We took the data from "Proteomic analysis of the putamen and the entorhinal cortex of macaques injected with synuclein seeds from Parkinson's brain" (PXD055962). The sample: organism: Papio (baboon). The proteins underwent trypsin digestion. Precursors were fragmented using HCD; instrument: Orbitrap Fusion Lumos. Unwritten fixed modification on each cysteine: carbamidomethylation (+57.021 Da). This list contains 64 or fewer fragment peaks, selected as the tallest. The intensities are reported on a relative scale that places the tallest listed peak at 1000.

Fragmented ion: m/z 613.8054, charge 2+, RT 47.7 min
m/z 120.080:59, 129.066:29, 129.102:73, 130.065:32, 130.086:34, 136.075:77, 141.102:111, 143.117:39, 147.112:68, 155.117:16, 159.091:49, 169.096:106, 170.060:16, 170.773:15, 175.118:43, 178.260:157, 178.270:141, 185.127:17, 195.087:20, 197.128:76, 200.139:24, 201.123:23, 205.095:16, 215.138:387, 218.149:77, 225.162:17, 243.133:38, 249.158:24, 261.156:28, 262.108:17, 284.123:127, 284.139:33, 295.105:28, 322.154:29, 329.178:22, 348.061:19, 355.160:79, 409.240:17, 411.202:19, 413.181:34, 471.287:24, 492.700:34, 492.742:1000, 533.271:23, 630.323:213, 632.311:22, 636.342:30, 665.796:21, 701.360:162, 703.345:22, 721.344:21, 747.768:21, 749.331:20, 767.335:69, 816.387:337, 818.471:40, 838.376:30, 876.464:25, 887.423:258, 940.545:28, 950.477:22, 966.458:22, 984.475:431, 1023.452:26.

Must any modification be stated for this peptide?
Negative.

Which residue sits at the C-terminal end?
Lysine (K)

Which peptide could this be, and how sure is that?
EIPADAPWEAK - high, 99%

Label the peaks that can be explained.
y9(2+) (492.742) | y9 (984.475) | a2 (215.138) | y7 (816.387) | y8 (887.423) | y5 (630.323) | y6 (701.360) | PAD internal (284.123) | PA-CO internal (141.102) | PA internal (169.096) | PADA internal (355.160) | y2 (218.149) | y1-H2O (129.102) | y1 (147.112) | imm. W (159.091) | b2 (243.133) | y1-NH3 (130.086) | PWE internal (413.181) | PW internal (284.139) | y2-H2O (200.139) | y2-NH3 (201.123) | y4 (533.271) | y9-H2O (966.458) | y3-H2O (329.178)

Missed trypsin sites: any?
Zero missed sites.